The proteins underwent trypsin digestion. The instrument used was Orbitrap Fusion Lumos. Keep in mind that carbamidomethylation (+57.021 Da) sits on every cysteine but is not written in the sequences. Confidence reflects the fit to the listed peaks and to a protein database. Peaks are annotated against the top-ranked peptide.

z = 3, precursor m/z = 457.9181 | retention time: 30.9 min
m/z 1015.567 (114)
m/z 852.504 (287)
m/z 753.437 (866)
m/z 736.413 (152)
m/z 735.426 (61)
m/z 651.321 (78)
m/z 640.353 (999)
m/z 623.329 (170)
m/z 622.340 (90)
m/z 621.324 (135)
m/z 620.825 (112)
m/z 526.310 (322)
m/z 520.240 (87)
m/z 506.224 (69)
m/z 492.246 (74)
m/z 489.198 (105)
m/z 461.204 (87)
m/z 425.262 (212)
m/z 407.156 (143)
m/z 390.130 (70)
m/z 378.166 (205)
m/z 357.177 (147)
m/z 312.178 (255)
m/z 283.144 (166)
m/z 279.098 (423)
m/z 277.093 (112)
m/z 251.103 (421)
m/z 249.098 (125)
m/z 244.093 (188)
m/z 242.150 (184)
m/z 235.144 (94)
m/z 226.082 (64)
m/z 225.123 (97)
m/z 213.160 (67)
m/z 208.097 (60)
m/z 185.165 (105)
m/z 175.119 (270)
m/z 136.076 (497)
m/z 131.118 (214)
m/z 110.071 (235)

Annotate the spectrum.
{"175.119": "y1 +R", "312.178": "y2 +H", "425.262": "y3 +L", "526.310": "y4 +T", "640.353": "y5 +N", "753.437": "y6 +I", "852.504": "y7 +V", "1015.567": "y8 +Y", "242.150": "b2 +IQ", "357.177": "b3 +D", "520.240": "b4 +Y", "622.340": "y5-H2O", "623.329": "y5-NH3", "735.426": "y6-H2O", "736.413": "y6-NH3", "620.825": "y10-H2O++", "621.324": "y10-NH3++", "225.123": "b2-NH3", "492.246": "a4", "185.165": "internal-VI-CO", "213.160": "internal-VI", "244.093": "internal-QD", "251.103": "internal-DY-CO", "279.098": "internal-DY", "378.166": "internal-DYV", "407.156": "internal-QDY", "506.224": "internal-QDYV", "110.071": "H immonium", "136.076": "Y immonium"}

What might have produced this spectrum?
IQDYVINTLHR
Posterior probability: 99%

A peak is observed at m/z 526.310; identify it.
The peak at m/z 526.310 belongs to y4, i.e. the last 4 residues (TLHR), charge 1+.

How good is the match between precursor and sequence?
A theoretical m/z of 457.9175 puts the error at +1.3 ppm.

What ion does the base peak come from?
m/z 640.353 represents y5, namely the last 5 residues (NTLHR), charge 1+.

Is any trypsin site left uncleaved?
It has none.